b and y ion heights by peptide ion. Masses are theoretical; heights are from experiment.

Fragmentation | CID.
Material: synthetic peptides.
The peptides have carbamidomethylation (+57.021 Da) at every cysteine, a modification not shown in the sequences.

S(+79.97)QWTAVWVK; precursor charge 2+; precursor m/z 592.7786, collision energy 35
246.1812 = 11 <y2>
296.0642 = 12 <b2>
432.2605 = 100 <y3>
445.2502 = 8 <y7++>
482.1435 = 36 <b3>
509.2794 = 3 <y8++>
531.3289 = 39 <y4>
583.1912 = 24 <b4>
602.3661 = 36 <y5>
654.2283 = 6 <b5>
703.4138 = 63 <y6>
753.2968 = 14 <b6>
889.4930 = 46 <y7>
939.3760 = 7 <b7>
1038.4445 = 13 <b8>

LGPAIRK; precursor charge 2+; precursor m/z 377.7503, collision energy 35
147.1128 = 1 <y1>
171.1128 = 3 <b2>
292.6976 = 100 <y5++>
303.2139 = 2 <y2>
304.6976 = 1 <b6++>
321.2083 = 38 <y6++>
339.2027 = 2 <b4>
416.2980 = 7 <y3>
452.2867 = 3 <b5>
487.3351 = 5 <y4>
584.3879 = 11 <y5>
608.3879 = 3 <b6>
641.4093 = 6 <y6>

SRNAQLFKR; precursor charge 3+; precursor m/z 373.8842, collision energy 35
175.1190 = 24 <y1>
215.1139 = 10 <b4++>
225.6448 = 18 <y3++>
244.1404 = 4 <b2>
279.1432 = 19 <b5++>
282.1868 = 21 <y4++>
303.2139 = 33 <y2>
335.6852 = 7 <b6++>
346.2161 = 6 <y5++>
358.1833 = 25 <b3>
381.7347 = 3 <y6++>
409.2194 = 1 <b7++>
429.2205 = 27 <b4>
438.7561 = 7 <y7++>
450.2823 = 100 <y3>
473.2669 = 2 <b8++>
516.8067 = 3 <y8++>
557.2791 = 47 <b5>
563.3664 = 56 <y4>
670.3631 = 12 <b6>
691.4250 = 2 <y5>
817.4315 = 2 <b7>

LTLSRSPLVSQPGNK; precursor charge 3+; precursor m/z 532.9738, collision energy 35
215.1390 = 7 <b2>
315.6639 = 3 <y6++>
329.6978 = 1 <b6++>
365.1981 = 3 <y7++>
415.2299 = 22 <y4>
421.7402 = 2 <y8++>
434.7662 = 8 <b8++>
470.2665 = 8 <y9++>
484.3004 = 18 <b9++>
513.7825 = 3 <y10++>
543.2885 = 2 <y5>
591.8457 = 9 <b11++>
630.3206 = 23 <y6>
635.3491 = 10 <y12++>
658.3882 = 2 <b6>
691.8912 = 100 <y13++>
725.9042 = 1 <b14++>
729.3890 = 10 <y7>
742.4150 = 12 <y14++>
755.4410 = 1 <b7>
868.5251 = 4 <b8>
967.5935 = 3 <b9>

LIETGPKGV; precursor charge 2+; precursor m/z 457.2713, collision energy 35
175.1077 = 3 <y2>
200.6314 = 4 <y4++>
227.1754 = 44 <b2>
303.2027 = 3 <y3>
344.1872 = 3 <y7++>
356.2180 = 14 <b3>
370.2211 = 1 <b7++>
398.7318 = 6 <b8++>
400.2554 = 15 <y4>
514.2871 = 5 <b5>
558.3246 = 28 <y6>
687.3672 = 100 <y7>
739.4349 = 6 <b7>
796.4564 = 4 <b8>
800.4512 = 3 <y8>

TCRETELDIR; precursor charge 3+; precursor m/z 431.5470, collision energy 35
175.1190 = 4 <y1>
258.6606 = 9 <y4++>
262.0856 = 5 <b2>
274.1183 = 3 <b4++>
288.2030 = 100 <y2>
324.6421 = 8 <b5++>
373.7058 = 2 <y6++>
389.1634 = 41 <b6++>
403.2299 = 43 <y3>
418.1867 = 3 <b3>
438.2271 = 2 <y7++>
445.7055 = 13 <b7++>
503.2189 = 93 <b8++>
516.3140 = 74 <y4>
547.2293 = 8 <b4>
596.2930 = 22 <y9++>
645.3566 = 16 <y5>
648.2770 = 8 <b5>
746.4043 = 2 <y6>
777.3196 = 14 <b6>

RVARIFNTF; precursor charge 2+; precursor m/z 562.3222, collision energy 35
166.0863 = 21 <y1>
242.1611 = 30 <b4++>
256.1768 = 8 <b2>
267.1339 = 33 <y2>
298.7032 = 9 <b5++>
327.2139 = 14 <b3>
372.2374 = 22 <b6++>
381.1768 = 37 <y3>
399.2189 = 16 <y6++>
429.2589 = 78 <b7++>
434.7374 = 11 <y7++>
479.7827 = 100 <b8++>
483.3150 = 26 <b4>
484.2716 = 17 <y8++>
528.2453 = 11 <y4>
596.3991 = 12 <b5>
641.3293 = 9 <y5>
743.4675 = 12 <b6>
797.4304 = 9 <y6>
857.5104 = 5 <b7>
868.4676 = 45 <y7>
958.5581 = 29 <b8>
967.5359 = 67 <y8>

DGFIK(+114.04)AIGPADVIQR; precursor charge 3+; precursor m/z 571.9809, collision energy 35
173.0557 = 2 <b2>
175.1190 = 4 <y1>
258.1686 = 2 <y4++>
303.1775 = 7 <y2>
315.6821 = 5 <y5++>
320.1241 = 35 <b3>
338.1767 = 2 <b5++>
373.6952 = 1 <b6++>
399.7271 = 88 <y7++>
416.2616 = 40 <y3>
428.2378 = 100 <y8++>
430.2372 = 9 <b7++>
433.2082 = 24 <b4>
458.7480 = 19 <b8++>
484.7798 = 29 <y9++>
507.2744 = 6 <b9++>
515.3300 = 28 <y4>
520.2984 = 36 <y10++>
542.7929 = 19 <b10++>
600.3064 = 10 <b11++>
630.3569 = 26 <y5>
641.3673 = 89 <y11++>
649.8406 = 13 <b12++>
675.3461 = 16 <b5>
697.9094 = 69 <y12++>
701.3940 = 14 <y6>
706.3826 = 6 <b13++>
746.3832 = 17 <b6>
770.4119 = 10 <b14++>
771.4435 = 15 <y13++>
798.4468 = 32 <y7>
799.9543 = 15 <y14++>
855.4683 = 22 <y8>
859.4672 = 35 <b7>
916.4887 = 31 <b8>
968.5524 = 2 <y9>

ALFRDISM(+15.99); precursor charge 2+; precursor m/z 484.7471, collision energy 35
166.0532 = 27 <y1>
185.1284 = 23 <b2>
253.0853 = 60 <y2>
332.1969 = 4 <b3>
366.1693 = 4 <y3>
392.6866 = 22 <y6++>
402.2242 = 4 <b7++>
449.2286 = 10 <y7++>
603.3250 = 5 <b5>
637.2974 = 16 <y5>
716.4090 = 89 <b6>
784.3658 = 100 <y6>
803.4410 = 64 <b7>

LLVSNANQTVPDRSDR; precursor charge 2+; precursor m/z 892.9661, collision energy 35
326.2438 = 3 <b3>
377.1779 = 11 <y3>
473.2411 = 11 <y8++>
527.3188 = 3 <b5>
533.2791 = 29 <y4>
537.2703 = 3 <y9++>
594.2918 = 5 <y10++>
598.3559 = 8 <b6>
629.8104 = 6 <y11++>
648.3060 = 2 <y5>
686.8318 = 14 <y12++>
704.8808 = 3 <b13++>
712.3988 = 8 <b7>
730.3478 = 13 <y13++>
745.3588 = 14 <y6>
779.8820 = 13 <y14++>
805.9103 = 5 <b15++>
836.4241 = 8 <y15++>
840.4574 = 10 <b8>
844.4272 = 6 <y7>
941.5051 = 8 <b9>
945.4749 = 3 <y8>
1040.5735 = 21 <b10>
1073.5334 = 2 <y9>
1252.6532 = 11 <b12>
1408.7543 = 10 <b13>
1495.7864 = 2 <b14>
1610.8132 = 100 <b15>